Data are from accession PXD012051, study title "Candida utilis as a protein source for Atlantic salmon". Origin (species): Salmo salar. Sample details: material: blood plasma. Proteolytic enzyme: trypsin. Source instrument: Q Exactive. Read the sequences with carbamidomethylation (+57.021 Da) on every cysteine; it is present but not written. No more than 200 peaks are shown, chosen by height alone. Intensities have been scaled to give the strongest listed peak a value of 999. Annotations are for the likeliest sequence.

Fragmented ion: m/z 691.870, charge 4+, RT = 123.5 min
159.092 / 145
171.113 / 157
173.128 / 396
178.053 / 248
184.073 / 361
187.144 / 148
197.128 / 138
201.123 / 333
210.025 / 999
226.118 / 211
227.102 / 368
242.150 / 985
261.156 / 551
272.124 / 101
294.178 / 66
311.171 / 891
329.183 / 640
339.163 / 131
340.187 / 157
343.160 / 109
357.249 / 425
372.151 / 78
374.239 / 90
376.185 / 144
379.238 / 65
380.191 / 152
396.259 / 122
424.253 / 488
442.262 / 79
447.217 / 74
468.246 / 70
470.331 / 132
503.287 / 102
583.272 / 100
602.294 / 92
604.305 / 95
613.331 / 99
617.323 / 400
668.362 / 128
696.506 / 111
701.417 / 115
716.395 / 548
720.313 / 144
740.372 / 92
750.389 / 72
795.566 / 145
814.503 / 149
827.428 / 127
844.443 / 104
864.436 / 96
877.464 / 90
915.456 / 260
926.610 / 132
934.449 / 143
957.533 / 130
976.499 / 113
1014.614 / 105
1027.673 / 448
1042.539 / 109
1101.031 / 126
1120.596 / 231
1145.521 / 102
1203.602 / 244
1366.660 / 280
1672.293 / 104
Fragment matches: 261.156: y2, 374.239: y3, 503.287: y4, 617.323: y5, 716.395: y6, 844.443: y7, 957.533: y8, 1120.596: y9, 750.389: y12++, 242.150: b2, 329.183: b3, 442.262: b4, 668.362: b6, 827.428: y7-NH3, 311.171: b3-H2O, 424.253: b4-H2O, 877.464: b8-H2O, 340.187: int. IPE, 343.160: int. VNE, 372.151: int. NEQ, 380.191: int. LEH, 583.272: int. PEINE
Peptide call: LQSIPEINEQLEHLYLQVNEINK - 0.99
Monoisotopic mass: 2763.4443 Da
Bond coverage: 13 of 22
Organism: Salmo salar
Precursor neutral mass: 2763.451 Da